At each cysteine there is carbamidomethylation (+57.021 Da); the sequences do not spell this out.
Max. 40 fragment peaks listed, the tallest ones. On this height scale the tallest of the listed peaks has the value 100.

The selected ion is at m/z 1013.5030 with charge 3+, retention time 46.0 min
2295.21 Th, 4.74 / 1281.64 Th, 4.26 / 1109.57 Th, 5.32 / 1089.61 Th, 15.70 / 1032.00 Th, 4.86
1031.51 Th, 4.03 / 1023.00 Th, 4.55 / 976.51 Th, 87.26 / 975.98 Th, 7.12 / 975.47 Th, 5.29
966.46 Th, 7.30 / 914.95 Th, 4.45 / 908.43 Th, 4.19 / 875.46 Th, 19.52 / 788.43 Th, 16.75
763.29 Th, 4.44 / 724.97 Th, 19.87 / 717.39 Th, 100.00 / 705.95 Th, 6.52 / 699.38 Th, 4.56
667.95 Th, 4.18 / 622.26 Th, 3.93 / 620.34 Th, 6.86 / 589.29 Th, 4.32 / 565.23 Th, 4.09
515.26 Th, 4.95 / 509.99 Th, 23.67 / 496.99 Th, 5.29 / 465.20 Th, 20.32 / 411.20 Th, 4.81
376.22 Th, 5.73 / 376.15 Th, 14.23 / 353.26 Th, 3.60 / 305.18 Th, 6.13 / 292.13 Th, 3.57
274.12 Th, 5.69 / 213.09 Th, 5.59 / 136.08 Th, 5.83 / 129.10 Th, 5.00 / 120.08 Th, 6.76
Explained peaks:
120.08  immonium F
129.10  y1-H2O+
274.12  b3-H2O+
292.13  b3+
305.18  y3+
376.22  y4+
620.34  y6+
622.26  b7-H2O+
699.38  y7-H2O+
717.39  y7+
788.43  y8+
875.46  y9+
966.46  b21-H2O++
976.51  y10+
1032.00  b22++
Interpretation: FSGFGSGAGGKPLEGLSN(+0.98)GNNITSAPPFASAK
Estimated confidence: 0.65
Other candidates: FSGFGSGAGGKPLEGLSNGNN(+0.98)ITSAPPFASAK - 0.10; FSGFGSGAGGKPLEGLSNGN(+0.98)NITSAPPFASAK - 0.05; something unlisted - 0.20
Protein match: Nuclear pore complex protein Nup50 (NUP50, Q9UKX7)

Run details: The sample comes from Homo sapiens. Digestion of the proteins employed trypsin. Which fragmentation method? HCD.